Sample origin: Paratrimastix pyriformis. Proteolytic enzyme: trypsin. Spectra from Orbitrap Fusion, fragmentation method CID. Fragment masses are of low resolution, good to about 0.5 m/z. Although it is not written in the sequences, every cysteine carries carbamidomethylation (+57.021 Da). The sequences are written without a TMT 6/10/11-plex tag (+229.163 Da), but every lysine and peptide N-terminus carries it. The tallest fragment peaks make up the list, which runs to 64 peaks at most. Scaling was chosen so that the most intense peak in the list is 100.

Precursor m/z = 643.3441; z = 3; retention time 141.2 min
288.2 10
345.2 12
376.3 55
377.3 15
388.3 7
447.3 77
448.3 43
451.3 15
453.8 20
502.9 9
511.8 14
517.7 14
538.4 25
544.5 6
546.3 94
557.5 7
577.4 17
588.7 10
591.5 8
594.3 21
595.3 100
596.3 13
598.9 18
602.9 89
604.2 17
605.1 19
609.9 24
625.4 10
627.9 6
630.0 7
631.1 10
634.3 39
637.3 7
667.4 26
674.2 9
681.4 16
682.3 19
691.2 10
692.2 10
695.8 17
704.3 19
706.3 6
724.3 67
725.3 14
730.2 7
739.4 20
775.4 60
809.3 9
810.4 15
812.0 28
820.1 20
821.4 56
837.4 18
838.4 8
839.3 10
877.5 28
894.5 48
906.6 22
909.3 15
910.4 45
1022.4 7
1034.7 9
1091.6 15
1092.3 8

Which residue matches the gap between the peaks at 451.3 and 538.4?
That is a gap of 87.1, so it matches serine (S) (residue mass 87.0).

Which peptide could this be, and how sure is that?
DVLFAMQGIEGSYIR
Match probability: 0.99

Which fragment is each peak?
288.2 -> y2 | 345.2 -> b1 | 388.3 -> b5 2+ | 451.3 -> y3 | 511.8 -> y9 2+ | 517.7 -> b7 2+ | 538.4 -> y4 | 546.3 -> b8 2+ | 557.5 -> b3 | 577.4 -> y10 2+ or y5-H2O | 595.3 -> y5 | 596.3 -> y5 isotope | 602.9 -> b9 2+ | 637.3 -> parent-H2O 3+ | 667.4 -> b10 2+ | 695.8 -> b11 2+ | 704.3 -> b4 | 706.3 -> y6-H2O | 724.3 -> y6 | 725.3 -> y6 isotope | 730.2 -> b12-H2O 2+ | 739.4 -> b12 2+ | 775.4 -> b5 | 812.0 -> b13-H2O 2+ | 821.4 -> b13 2+ | 837.4 -> y7 | 838.4 -> y7 isotope | 877.5 -> b14 2+ or y8-NH3 | 894.5 -> y8 | 906.6 -> b6 | 1022.4 -> y9 | 1034.7 -> b7 | 1091.6 -> b8

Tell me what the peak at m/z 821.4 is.
At m/z 821.4 the ion is b13 2+, which denotes the first 13 residues (DVLFAMQGIEGSY), charge 2+.

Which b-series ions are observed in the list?
b1, b3, b4, b5, b6, b7, b8, b9, b10, b11, b12 and b13.

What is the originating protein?
Gamma-tubulin complex component 3 (PAPYR_10136, A0ABQ8U6N5), residues 248 to 262.

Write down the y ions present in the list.
y2, y3, y4, y5, y6, y7, y8 and y9.